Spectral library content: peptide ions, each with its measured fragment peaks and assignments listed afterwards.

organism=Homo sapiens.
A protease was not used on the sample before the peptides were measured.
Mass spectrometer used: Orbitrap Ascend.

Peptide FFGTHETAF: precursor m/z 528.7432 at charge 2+
120.081; 100 <Imm-F> | 229.155; 49 | 926.444; 33 | 267.149; 31 <a2> | 166.086; 26 <y1> | 762.342; 23 <y7> | 320.161; 21 <y3-H2O> | 830.369; 19 |
812.357; 18 | 891.396; 17 <b8> | 744.333; 16 <y7-H2O> | 597.263; 15 | 738.333; 14 | 909.410; 13 <y8> | 873.391; 12 <b8-H2O> | 136.076; 11 |
820.362; 9 <b7> | 526.226; 9 | 425.178; 9 <int. GTHE> | 729.324; 7 | 726.320; 7 | 579.253; 7 | 864.411; 7 | 862.446; 7 |
513.248; 6 | 182.081; 6 | 110.071; 6 <Imm-H> | 285.134; 6 | 237.123; 6 <y2> | 802.366; 6 | 173.092; 6 <int. TA> | 674.333; 6 |
201.087; 5 | 786.347; 5 | 155.082; 5 <int. TA-H2O> | 300.156; 5 | 233.165; 5 | 508.216; 4 | 165.055; 4 | 607.292; 4 |
400.162; 4 | 572.249; 3 | 283.130; 3 | 497.246; 3 | 243.135; 3 | 826.394; 3 | 296.136; 3 <int. GTH> | 604.271; 3 <y5> |
720.323; 3 | 829.392; 3 | 711.309; 3 | 520.302; 3 | 242.150; 3 | 673.294; 3 | 129.102; 3 | 761.364; 3 |
235.145; 3 | 226.155; 3 | 413.240; 3 | 520.756; 3 | 239.115; 3 <int. TH> | 295.144; 3 <b2> | 446.708; 2 | 132.102; 2
Conf.: very high

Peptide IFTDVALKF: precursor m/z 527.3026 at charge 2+
793.447; 100 <y7> | 120.081; 83 <Imm-F> | 233.165; 75 <a2> | 940.516; 50 <y8> | 279.171; 35 | 129.102; 32 | 294.181; 29 <y2> | 803.443; 23 |
223.108; 15 | 577.371; 15 <y5> | 500.272; 14 | 221.128; 13 <int. FT-CO> | 864.452; 13 | 261.160; 13 <b2> | 387.187; 12 <int. TDVA> | 143.118; 11 |
132.102; 10 | 189.123; 10 | 692.398; 10 <y6> | 159.092; 10 | 921.470; 10 | 922.498; 10 <y8-H2O> | 136.076; 9 | 478.303; 9 <y4> |
242.186; 8 <int. LK> | 166.086; 8 <y1> | 316.150; 8 <int. TDV> | 378.181; 8 | 407.265; 8 <y3> | 231.113; 8 <int. FT-H2O> | 629.330; 8 <b6-H2O> | 249.124; 7 <int. FT> |
792.413; 7 | 518.297; 7 <precursor-H2O++> | 534.256; 7 | 690.360; 7 | 482.262; 7 | 176.107; 6 | 461.755; 6 <y8-H2O++> | 775.431; 6 <y7-H2O> |
647.336; 6 <b6> | 286.139; 5 <int. DVA> | 244.108; 5 | 742.419; 5 <b7-H2O> | 678.371; 5 | 575.333; 5 | 135.034; 4 | 165.055; 4 |
437.290; 4 | 182.081; 4 | 463.220; 4 <int. FTDV> | 472.276; 4 | 806.454; 4 | 364.149; 3 <int. FTD> | 362.208; 3 <b3> | 277.156; 3 <y2-NH3> |
380.216; 3 | 477.234; 3 <b4> | 220.152; 3 | 229.144; 3 | 509.275; 3 | 188.071; 3 | 304.742; 3 | 187.108; 3
Conf.: very high

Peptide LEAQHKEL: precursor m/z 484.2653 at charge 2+
967.529; 100 | 725.395; 37 <y6> | 854.438; 34 <y7> | 836.429; 26 <b7> | 215.139; 21 <a2> | 243.134; 17 <b2> | 594.300; 10 | 526.299; 10 <y4> |
852.517; 8 | 707.385; 7 <b6> | 465.257; 6 <int. AQHK> | 949.514; 6 | 266.161; 5 <int. HK> | 389.240; 5 <y3> | 818.417; 4 <b7-H2O> | 705.332; 4 |
576.289; 3 | 808.432; 3 <a7> | 129.102; 3 | 337.162; 3 <int. AQH> | 690.357; 3 <b6-NH3> | 110.071; 3 <Imm-H> | 723.342; 3 | 637.332; 2 <y5-NH3> |
475.762; 2 | 579.289; 2 <b5> | 921.516; 2 | 789.403; 2 | 654.359; 2 <y5> | 739.433; 2 | 197.129; 2 | 314.171; 2 <b3> |
636.346; 2 <y5-H2O> | 551.298; 1 <a5> | 612.311; 1 | 377.194; 1 | 466.755; 1 | 819.407; 1 <b7-NH3> | 800.405; 1 | 319.152; 1 |
362.177; 1
Conf.: very high